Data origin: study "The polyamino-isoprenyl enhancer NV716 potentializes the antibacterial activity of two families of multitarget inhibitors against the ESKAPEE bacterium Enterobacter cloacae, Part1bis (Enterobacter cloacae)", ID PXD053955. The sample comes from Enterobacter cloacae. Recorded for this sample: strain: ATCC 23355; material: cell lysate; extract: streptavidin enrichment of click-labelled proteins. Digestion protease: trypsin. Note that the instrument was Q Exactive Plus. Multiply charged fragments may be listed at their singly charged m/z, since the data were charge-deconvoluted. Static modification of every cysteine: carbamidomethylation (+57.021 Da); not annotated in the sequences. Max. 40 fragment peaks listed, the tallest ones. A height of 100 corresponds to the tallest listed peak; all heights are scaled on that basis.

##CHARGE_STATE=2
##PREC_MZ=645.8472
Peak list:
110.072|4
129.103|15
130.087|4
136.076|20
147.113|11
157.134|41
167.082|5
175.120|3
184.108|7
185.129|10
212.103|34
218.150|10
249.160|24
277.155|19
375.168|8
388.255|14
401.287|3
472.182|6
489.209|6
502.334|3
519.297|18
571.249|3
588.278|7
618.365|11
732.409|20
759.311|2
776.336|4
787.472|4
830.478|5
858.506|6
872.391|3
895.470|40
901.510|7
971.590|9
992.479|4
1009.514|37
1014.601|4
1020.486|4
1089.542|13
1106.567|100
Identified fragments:
1106.567	y10
157.134	a2
895.470	y8
1009.514	y9
212.103	int PN
136.076	imm. Y
732.409	y7
519.297	y5
129.103	y1-H2O
388.255	y4
1089.542	y10-NH3
147.113	y1
618.365	y6
218.150	y2
185.129	b2
375.168	int PNY
184.108	int PN-CO
588.278	int PNYNV
489.209	int PNYN
992.479	y9-NH3
130.087	y1-NH3
Call: AIPNYNVMGLAK (near certain, 99%)
Modifications: none
Chemical formula: C58H95N15O16S
Monoisotopic mass: 1289.6802 Da
Precursor mass error: -0.3 ppm
Bonds covered: 9 of 11